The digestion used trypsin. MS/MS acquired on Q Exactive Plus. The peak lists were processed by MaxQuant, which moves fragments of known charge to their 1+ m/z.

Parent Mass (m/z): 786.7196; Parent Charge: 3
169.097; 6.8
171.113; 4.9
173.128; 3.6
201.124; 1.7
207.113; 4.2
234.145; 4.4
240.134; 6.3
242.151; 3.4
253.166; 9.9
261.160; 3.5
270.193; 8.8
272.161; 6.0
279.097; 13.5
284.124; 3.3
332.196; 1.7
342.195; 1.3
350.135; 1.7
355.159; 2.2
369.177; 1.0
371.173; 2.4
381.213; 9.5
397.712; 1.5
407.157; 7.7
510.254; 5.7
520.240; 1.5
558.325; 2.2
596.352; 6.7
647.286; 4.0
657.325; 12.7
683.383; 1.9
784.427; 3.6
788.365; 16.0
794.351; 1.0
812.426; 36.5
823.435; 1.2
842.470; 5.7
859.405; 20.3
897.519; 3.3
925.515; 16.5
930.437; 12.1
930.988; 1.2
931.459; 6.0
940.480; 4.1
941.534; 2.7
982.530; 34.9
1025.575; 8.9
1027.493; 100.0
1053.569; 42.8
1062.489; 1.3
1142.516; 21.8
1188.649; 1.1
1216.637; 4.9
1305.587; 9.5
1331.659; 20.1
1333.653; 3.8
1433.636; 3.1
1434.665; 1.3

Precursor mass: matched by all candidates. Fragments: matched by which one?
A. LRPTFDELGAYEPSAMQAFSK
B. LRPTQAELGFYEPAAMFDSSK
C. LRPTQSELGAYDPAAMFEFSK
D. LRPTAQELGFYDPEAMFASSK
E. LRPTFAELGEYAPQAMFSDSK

C = LRPTQSELGAYDPAAMFEFSK. b and y ion matches: 3 for A, 3 for B, 21 for C, 2 for D and 2 for E.

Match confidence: confident
Fragment assignments: internal PA (169.097), internal LG (171.113), y2+ (234.145), internal PAA (240.134), internal LGA (242.151), b2-NH3+ (253.166), b2+ (270.193), internal YD (279.097), internal DPA (284.124), b6++ (342.195), internal AYD (350.135), internal DPAA (355.159), internal PAAM (371.173), y3+ (381.213), b7-H2O++ (397.712), internal GAYD (407.157), y4+ (510.254), b5+ (596.352), internal PAAMFE (647.286), y5+ (657.325), b6+ (683.383), a7+ (784.427), y6+ (788.365), b7+ (812.426), y7+ (859.405), a8+ (897.519), b8+ (925.515), y8+ (930.437), b9+ (982.530), a10+ (1025.575), y9+ (1027.493), b10+ (1053.569), y10+ (1142.516), b11+ (1216.637), y11+ (1305.587), b12+ (1331.659), y13+ (1433.636)